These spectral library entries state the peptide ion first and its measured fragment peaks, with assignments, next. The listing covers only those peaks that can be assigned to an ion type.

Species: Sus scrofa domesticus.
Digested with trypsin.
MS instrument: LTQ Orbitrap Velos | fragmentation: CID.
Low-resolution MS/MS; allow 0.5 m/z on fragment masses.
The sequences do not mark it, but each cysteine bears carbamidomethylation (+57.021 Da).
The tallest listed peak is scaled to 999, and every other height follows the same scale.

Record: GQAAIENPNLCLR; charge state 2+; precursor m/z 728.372
288.32=68 y2,300.37=69 a4,328.26=276 b4,413.23=117 a5,423.35=56 b5-18,441.31=57 b5,
448.41=317 y3,449.42=109 y3 isotope,552.31=101 b6-18,561.39=99 y4,570.26=219 b6,600.80=104 y10^2,
667.45=73 b7-17,684.32=76 b7,772.52=999 y6,869.57=77 y7-17,878.41=60 b9-17,886.55=311 y7,
991.71=74 b10-17,998.59=64 y8-17,1008.69=119 b10,1015.50=288 y8,1128.69=78 y9
Estimated probability: 0.99

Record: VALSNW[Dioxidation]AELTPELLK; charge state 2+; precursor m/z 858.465
242.15=37 y2-18,260.52=157 y2,373.41=88 y3,599.51=764 y5,616.32=400 y10^2,686.51=100 b6-17,
700.58=749 y6,701.63=229 y6 isotope,757.47=173 b7-17,773.45=309 y13^2,796.44=52 y7-17,813.52=512 y7,
814.56=178 y7 isotope,903.63=160 b8,942.55=999 y8,1013.71=955 y9,1100.67=423 b10-17,1213.79=216 y10-18,
1231.68=199 y10,1345.92=341 y11,1456.70=70 b13,1569.98=129 b14
Estimated probability: 0.90

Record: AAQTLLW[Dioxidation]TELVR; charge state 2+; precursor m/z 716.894
274.35=271 y2,372.22=250 b4,387.28=142 y3,467.25=999 b5-18,468.22=414 b5-18 isotope,485.36=728 b5,
516.42=456 y4,598.46=462 b6,617.46=339 y5,798.41=130 b7-18,835.52=786 y6,836.52=417 y6 isotope,
1241.73=231 b11-17,1242.73=145 b11-17 isotope
Estimated probability: 0.90